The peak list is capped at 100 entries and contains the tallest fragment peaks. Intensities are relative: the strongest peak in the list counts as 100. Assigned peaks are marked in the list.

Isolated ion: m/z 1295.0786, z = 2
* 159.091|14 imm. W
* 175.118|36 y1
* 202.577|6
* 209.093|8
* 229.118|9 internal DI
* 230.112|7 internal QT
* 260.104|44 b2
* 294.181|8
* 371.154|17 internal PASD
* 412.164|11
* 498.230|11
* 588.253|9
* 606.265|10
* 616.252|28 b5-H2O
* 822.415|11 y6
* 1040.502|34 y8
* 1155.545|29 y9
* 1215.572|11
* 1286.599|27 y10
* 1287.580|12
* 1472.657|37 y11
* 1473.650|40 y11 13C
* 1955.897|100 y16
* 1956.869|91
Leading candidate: MQTSWPASDIWMDFAQQYIDR
Probability correct: 90%
Close rivals: nothing close
Formula: C116H165N29O35S2; Calculated monoisotopic mass: 2588.1464 Da; Precursor error: -1.5 ppm; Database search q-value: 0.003; Neutral mass: 2588.143 Da; Residues the ladder does not order: M1-Q2, T3-W5, P6-I10, F14-A15, Q16-D20

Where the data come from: The digestion used trypsin. The peptides were measured on Q Exactive.